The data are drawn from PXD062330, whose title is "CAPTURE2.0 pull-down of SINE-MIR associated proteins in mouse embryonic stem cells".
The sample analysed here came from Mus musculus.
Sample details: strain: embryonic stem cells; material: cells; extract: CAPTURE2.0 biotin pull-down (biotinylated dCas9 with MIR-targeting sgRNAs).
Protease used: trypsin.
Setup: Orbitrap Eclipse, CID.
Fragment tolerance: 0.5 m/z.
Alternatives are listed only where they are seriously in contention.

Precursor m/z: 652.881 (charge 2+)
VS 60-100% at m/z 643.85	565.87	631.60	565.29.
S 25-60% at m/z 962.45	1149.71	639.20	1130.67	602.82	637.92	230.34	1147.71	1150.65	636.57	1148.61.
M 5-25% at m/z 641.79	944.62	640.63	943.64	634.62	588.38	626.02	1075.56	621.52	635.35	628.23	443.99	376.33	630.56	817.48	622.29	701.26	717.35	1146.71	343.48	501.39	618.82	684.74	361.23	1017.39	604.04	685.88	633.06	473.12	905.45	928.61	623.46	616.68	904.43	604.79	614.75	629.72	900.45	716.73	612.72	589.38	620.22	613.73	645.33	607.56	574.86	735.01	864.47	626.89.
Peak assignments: 905.45 -> y8; 962.45 -> y9 +G; 501.39 -> b3 +(+229.16)-LGT; 817.48 -> b6 +MAN; 904.43 -> b7 +S; 1017.39 -> b8 +I; 1130.67 -> b9 +I; 643.85 -> prec-H2O²⁺
Proposed sequence: (+229.16)-LGTMANSIIR
Est. probability: 0.99
Could also be: none
Mods: a TMT 6/10/11-plex tag on the N-terminus | Calculated monoisotopic mass: 1303.7485 Da | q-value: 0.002 | Source protein: Telomere-associated protein RIF1 (Rif1, Q6PR54) | Location: 2396-2405 | Precursor neutral mass: 1303.747 Da | Order not shown by the fragments: M4-N6